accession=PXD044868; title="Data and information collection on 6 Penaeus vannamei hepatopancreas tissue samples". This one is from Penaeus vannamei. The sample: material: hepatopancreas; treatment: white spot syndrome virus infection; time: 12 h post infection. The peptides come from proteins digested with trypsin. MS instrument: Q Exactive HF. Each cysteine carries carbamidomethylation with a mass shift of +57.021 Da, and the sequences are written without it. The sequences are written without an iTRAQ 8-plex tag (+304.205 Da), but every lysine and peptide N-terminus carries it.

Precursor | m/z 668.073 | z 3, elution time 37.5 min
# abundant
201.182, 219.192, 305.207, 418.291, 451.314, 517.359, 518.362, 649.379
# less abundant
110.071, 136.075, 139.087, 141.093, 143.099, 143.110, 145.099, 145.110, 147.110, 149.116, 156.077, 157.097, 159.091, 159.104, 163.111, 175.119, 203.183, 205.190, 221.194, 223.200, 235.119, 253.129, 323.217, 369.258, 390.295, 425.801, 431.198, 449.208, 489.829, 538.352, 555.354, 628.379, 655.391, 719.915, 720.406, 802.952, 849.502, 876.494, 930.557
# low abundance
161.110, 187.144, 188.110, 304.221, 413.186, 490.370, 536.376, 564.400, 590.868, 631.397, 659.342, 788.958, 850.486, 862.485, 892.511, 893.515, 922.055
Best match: KLQMAEELK [strong, 90%]
Elemental formula: C68[13C]21H156N21[15N]3O24S | Theoretical neutral mass: 2001.2061 Da | Share of listed intensity explained: 12% | Taxon: Penaeus vannamei | Measured neutral mass: 2001.197 Da | Stretches of unproven order: none
Interpreted peaks: y1 +K = 451.314, y2 +L = 564.400, y5 +AEE = 893.515, b1²⁺ +K = 369.258, b2²⁺ +L = 425.801, b3²⁺ +Q = 489.829, b4²⁺ +M = 555.354, b5²⁺ +A = 590.868, b6²⁺ +E = 655.391, b7²⁺ +E = 719.915, y5-NH3 = 876.494